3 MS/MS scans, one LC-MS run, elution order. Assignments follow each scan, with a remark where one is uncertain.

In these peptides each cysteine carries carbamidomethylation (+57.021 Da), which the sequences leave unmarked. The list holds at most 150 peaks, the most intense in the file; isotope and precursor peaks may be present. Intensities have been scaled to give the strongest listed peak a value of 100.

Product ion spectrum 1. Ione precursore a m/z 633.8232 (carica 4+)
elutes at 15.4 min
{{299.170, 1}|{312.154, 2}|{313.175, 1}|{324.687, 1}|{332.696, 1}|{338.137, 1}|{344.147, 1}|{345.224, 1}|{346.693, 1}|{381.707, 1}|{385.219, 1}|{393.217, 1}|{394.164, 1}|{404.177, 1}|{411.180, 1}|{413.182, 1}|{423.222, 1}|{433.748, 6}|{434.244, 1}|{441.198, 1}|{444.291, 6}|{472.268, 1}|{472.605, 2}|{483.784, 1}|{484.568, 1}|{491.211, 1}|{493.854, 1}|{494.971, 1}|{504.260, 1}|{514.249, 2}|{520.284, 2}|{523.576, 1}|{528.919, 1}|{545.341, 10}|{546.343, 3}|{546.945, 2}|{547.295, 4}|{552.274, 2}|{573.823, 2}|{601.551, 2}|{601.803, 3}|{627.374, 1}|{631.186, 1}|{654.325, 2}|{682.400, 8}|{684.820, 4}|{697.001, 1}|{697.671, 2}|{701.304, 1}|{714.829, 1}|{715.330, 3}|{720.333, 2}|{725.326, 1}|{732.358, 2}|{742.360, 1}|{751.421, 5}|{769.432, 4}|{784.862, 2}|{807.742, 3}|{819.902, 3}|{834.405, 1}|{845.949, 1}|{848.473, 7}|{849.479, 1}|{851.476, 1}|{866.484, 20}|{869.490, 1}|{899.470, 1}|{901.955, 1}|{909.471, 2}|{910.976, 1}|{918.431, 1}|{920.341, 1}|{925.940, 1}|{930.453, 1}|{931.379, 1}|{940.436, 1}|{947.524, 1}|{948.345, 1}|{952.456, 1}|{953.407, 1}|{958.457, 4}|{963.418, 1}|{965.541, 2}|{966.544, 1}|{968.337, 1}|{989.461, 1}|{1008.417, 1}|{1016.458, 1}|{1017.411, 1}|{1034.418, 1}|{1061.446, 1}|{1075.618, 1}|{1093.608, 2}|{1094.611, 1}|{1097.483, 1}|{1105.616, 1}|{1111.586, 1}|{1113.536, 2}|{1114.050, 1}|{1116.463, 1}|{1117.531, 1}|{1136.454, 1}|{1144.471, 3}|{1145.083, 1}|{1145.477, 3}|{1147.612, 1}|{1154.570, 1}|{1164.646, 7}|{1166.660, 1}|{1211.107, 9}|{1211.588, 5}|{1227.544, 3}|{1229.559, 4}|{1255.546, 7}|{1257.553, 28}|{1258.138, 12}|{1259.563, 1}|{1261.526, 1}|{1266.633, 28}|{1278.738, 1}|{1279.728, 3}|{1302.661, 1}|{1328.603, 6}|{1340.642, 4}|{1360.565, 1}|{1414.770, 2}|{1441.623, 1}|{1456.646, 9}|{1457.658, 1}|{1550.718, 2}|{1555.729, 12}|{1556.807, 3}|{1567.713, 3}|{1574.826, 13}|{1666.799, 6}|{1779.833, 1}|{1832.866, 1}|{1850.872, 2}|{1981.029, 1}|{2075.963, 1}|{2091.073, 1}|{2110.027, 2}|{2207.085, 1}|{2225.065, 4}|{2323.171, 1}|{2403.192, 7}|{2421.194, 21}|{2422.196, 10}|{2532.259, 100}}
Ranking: unknown
Measured neutral mass: 2531.264 Da

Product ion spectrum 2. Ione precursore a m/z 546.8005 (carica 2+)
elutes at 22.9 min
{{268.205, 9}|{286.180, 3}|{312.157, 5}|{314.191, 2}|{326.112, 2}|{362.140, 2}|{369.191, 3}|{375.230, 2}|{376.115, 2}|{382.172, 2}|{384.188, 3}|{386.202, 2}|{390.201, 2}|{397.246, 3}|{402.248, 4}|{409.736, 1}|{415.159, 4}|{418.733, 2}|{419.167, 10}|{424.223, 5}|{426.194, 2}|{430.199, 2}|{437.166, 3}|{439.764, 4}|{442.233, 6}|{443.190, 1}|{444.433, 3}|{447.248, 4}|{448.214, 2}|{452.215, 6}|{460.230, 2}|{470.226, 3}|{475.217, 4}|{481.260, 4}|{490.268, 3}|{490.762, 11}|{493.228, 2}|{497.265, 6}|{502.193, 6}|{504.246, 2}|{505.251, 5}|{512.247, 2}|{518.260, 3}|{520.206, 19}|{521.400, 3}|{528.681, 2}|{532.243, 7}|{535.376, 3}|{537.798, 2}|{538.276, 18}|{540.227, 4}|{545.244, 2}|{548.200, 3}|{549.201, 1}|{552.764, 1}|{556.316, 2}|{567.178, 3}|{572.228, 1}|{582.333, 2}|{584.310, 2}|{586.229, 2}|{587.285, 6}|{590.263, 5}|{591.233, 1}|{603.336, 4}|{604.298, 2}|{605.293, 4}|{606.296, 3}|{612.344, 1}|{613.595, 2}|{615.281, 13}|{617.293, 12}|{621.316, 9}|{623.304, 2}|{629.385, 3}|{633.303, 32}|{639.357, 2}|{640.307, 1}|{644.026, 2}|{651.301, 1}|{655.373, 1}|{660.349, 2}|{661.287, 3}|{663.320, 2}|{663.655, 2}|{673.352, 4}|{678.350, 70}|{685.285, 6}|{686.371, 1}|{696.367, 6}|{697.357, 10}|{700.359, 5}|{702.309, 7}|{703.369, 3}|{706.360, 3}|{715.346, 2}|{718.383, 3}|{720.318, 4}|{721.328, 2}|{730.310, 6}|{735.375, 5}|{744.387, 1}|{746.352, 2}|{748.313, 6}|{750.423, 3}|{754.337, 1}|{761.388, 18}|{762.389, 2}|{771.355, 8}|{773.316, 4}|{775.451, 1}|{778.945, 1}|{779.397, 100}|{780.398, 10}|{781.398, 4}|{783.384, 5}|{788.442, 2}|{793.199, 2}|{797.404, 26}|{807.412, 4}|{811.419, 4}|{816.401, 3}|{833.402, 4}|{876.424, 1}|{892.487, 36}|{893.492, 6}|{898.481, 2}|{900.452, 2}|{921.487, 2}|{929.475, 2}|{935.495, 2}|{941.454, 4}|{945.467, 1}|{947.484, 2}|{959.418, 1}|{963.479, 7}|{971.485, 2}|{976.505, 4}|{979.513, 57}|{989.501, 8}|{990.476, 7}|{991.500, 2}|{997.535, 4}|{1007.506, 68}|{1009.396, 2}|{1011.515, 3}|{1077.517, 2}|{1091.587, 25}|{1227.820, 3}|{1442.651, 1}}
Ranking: no reliable match
Measured neutral mass: 1091.586 Da

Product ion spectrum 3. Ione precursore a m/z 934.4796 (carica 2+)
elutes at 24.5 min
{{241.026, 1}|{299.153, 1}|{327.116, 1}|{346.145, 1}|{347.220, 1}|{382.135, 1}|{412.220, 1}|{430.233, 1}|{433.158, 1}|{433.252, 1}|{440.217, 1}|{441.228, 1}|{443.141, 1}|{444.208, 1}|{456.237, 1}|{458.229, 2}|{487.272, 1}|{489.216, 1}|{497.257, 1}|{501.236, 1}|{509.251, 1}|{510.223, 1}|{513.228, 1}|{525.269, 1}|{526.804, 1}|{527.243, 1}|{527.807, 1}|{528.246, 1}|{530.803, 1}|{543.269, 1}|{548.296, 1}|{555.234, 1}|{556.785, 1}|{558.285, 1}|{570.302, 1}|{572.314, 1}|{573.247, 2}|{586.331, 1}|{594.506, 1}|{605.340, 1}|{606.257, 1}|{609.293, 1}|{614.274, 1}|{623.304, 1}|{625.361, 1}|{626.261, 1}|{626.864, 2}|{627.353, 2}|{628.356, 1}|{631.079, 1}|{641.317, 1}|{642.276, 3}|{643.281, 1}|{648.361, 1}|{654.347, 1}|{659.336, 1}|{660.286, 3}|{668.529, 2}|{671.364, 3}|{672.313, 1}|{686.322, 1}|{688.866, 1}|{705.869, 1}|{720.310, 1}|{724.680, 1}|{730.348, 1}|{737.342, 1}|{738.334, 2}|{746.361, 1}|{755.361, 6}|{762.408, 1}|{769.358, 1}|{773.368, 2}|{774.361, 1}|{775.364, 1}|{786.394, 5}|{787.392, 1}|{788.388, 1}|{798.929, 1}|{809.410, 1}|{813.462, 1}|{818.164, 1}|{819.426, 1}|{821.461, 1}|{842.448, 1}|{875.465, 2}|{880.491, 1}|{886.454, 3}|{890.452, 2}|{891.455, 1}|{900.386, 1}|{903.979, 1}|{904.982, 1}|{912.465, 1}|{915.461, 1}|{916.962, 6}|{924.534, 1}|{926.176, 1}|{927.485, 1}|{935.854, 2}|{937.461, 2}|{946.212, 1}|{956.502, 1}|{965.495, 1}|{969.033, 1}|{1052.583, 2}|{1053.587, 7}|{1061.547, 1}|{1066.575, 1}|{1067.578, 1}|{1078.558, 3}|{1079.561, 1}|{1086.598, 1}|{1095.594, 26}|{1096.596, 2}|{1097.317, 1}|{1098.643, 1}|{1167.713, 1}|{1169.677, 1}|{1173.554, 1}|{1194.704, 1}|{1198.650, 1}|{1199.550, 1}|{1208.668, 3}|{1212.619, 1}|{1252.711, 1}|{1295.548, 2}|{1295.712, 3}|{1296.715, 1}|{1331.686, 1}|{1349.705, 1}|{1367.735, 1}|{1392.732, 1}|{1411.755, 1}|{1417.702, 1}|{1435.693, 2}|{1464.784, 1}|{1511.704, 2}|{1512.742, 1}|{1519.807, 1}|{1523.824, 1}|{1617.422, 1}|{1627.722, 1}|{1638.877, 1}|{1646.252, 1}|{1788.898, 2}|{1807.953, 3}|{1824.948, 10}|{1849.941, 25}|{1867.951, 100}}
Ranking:
1) ETNLDSLPLVDTHSK[+43.0058]R, probability 85%
2) anything else, probability 15%
Mods: carbamylation on K15
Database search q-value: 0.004
From protein: Vimentin (VIM, P08670)
Measured neutral mass: 1866.945 Da
Fragment assignments: 1867.95 (precursor) | 1095.59 (y9) | 755.36 (b7-H2O) | 786.39 (y6) | 1208.67 (y10) | 1295.71 (y11) | 660.29 (b6) | 1078.56 (y9-NH3) | 642.28 (b6-H2O) | 671.36 (y5) | 1435.69 (b13) | 773.37 (b7) | 458.23 (b4) | 1096.60 (y9+i) | 573.25 (b5) | 555.23 (b5-H2O) | 444.21 (internal-TNLD) | 430.23 (a4) | 1079.56 (y9-NH3+i) | 433.25 (y3) | 654.35 (y5-NH3) | 1296.72 (y11+i) | 1523.82 (y13) | 762.41 (y13²⁺) | 705.87 (y12²⁺) | 570.30 (y4) | 548.30 (y9²⁺) | 1417.70 (b13-H2O) | 1392.73 (y12-H2O) | 965.50 (b9-H2O) | 819.43 (y14²⁺) | 769.36 (y6-NH3) | 648.36 (y11²⁺) | 440.22 (b4-H2O) | 787.39 (y6+i) | 643.28 (b6-H2O+i)

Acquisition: The sample was sourced from Homo sapiens. Leaflet tissue homogenised in T-PER with protease inhibitors, acetone precipitation, urea, DTT/iodoacetamide, trypsin digestion, C18 ZipTip desalting; nanoUHPLC C18 (Bruker Fifteen column), timsTOF Pro DDA-PASEF, positive mode. Cleaved with trypsin.